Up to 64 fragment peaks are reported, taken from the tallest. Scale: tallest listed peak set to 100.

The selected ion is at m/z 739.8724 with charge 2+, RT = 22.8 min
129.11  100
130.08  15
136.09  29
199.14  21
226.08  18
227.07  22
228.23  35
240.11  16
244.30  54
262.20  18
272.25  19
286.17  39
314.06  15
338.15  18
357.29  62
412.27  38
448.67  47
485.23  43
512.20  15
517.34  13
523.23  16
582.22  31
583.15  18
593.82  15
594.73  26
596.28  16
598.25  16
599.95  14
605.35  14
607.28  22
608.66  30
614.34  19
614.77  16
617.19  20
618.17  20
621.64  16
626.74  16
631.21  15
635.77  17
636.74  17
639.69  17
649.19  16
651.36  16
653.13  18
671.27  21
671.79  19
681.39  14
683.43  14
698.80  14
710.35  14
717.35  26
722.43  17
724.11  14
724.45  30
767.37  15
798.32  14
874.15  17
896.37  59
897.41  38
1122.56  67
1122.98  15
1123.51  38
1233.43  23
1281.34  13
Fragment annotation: y2+ = 244.30, y4+ = 412.27, y8+ = 896.37, y8++ = 448.67, y10+ = 1122.56, b2+ = 228.23, b3+ = 357.29, y1-H2O+ = 129.11, y8+ iso1 = 897.41
Best hit: VKEPEPEEEPAPK
Chance of being right: 90%
PTMs: none
Formula: C65H103N15O24
Calculated mass: 1477.7300 Da
Share of listed intensity explained: 32%
Bond coverage: 5 of 12
Protein: Uncharacterized protein (CHLRE_02g081250v5, A0A2K3E0L8)
Position in protein: 611-623
Taxon: Chlamydomonas reinhardtii
Residues the ladder does not order: V1-K2, P4-E5, P6-E9, P10-A11, P12-K13

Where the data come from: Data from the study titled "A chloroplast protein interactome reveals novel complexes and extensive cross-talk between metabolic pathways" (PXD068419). Derived from Chlamydomonas reinhardtii. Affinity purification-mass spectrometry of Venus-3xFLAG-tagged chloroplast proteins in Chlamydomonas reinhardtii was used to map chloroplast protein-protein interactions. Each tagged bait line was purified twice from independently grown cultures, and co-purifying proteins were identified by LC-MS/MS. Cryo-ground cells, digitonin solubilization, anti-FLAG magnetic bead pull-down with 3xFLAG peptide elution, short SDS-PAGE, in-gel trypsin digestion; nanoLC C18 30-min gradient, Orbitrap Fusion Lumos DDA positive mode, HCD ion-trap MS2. Recorded for this sample: material: cells; genotype: expressing Venus-3xFLAG-tagged chloroplast protein; treatment: anti-FLAG affinity purification; medium: TP medium, air bubbling, 150 umol photons m-2 s-1 light; extract: FLAG pull-down eluate, in-gel tryptic digest. The proteins had been digested by trypsin. Measurements were performed with Orbitrap Fusion Lumos as the instrument. MS2 resolution: low (0.5 m/z tolerance).